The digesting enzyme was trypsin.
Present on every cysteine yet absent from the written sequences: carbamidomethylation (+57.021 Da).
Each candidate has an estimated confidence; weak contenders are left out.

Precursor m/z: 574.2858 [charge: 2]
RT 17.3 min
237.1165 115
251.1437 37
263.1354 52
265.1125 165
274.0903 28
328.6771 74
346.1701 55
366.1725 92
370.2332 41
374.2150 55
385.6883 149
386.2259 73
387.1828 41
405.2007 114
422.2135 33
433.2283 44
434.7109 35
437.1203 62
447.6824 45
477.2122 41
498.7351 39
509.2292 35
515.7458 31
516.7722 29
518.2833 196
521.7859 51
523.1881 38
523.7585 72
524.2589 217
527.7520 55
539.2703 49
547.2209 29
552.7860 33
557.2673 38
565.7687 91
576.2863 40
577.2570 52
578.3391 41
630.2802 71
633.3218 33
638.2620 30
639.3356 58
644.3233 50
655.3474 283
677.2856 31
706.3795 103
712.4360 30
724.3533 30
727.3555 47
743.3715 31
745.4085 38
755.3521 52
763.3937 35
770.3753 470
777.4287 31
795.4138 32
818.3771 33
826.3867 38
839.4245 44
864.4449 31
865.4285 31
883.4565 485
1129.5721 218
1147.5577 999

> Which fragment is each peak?
405.2007 -> y3 +TER; 518.2833 -> y4 +L; 655.3474 -> y5 +H; 770.3753 -> y6 +D; 385.6883 -> y6++; 883.4565 -> y7 +I; 523.7585 -> y8++ +Y; 265.1125 -> b2 +TY; 630.2802 -> b5 +IDH; 743.3715 -> b6 +L; 865.4285 -> y7-H2O; 433.2283 -> y7-H2O++; 826.3867 -> b7-H2O; 237.1165 -> a2; 565.7687 -> precursor-NH3++; 1147.5577 -> precursor; 366.1725 -> int IDH

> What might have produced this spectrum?
TYIDHLTER (99%)

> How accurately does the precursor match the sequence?
The deviation from the calculated m/z of 574.2907 is -8.6 ppm.